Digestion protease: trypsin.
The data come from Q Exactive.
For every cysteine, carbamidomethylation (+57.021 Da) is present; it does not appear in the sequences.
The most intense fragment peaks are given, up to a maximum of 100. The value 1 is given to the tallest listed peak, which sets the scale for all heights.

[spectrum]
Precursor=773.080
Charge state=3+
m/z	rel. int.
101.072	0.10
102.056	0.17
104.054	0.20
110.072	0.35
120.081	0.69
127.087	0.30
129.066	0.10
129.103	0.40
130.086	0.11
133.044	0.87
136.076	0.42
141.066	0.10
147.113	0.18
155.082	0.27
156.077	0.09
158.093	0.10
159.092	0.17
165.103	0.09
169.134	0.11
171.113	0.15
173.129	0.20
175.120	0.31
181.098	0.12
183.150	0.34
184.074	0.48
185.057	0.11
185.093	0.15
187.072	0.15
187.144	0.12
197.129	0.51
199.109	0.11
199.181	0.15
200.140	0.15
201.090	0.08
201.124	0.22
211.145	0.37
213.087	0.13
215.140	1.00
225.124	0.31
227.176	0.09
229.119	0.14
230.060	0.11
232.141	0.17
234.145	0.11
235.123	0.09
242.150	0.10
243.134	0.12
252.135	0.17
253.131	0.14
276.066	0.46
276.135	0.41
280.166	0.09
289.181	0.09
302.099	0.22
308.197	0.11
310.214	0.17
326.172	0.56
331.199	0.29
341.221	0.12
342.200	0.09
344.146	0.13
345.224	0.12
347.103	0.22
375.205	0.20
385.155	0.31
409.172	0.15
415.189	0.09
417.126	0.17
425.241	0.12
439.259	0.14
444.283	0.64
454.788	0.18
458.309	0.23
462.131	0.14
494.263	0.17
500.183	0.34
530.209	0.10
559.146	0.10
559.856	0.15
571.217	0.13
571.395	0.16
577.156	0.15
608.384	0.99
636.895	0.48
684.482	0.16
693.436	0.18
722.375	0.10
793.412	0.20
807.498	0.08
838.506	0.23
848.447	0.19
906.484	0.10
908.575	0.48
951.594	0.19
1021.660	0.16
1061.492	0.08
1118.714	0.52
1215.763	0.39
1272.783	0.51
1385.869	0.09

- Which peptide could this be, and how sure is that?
  ELCDADDLLGPPLHSLILLGR
Confidence in the match: confident, 99%

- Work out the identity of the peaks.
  {"a2": 215.140, "y11²⁺": 608.384, "Imm-C(cam)": 133.044, "y10": 1118.714, "y12": 1272.783, "y8": 908.575, "y12²⁺": 636.895, "y11": 1215.763, "Imm-H": 110.072, "b4-H2O": 500.183, "b3-H2O": 385.155, "b2-H2O": 225.124, "y1": 175.120, "y4": 458.309, "internal-DAD": 302.099, "internal-CDA": 347.103, "y13²⁺": 693.436, "y8²⁺": 454.788, "y2": 232.141, "internal-DADD": 417.126, "a1": 102.056, "internal-GPP": 252.135, "y6": 684.482, "y9": 1021.660, "y5": 571.395, "y10²⁺": 559.856, "internal-CDAD": 462.131, "internal-DDL": 344.146, "b5-H2O": 571.217, "b2": 243.134, "y3": 345.224, "internal-PPL": 308.197, "y1-NH3": 158.093, "y13": 1385.869, "y15²⁺": 807.498}

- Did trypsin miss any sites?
  The peptide contains none.

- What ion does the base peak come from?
  What appears at m/z 215.140 is a2, namely the first 2 residues (EL), charge 1+, minus CO.

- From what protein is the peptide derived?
  Diphthine methyl ester synthase (dph-5, Q7S949), residues 235 to 255.

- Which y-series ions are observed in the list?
  y1, y2, y3, y4, y5, y6, y8, y9, y10, y11, y12, y13 and y15.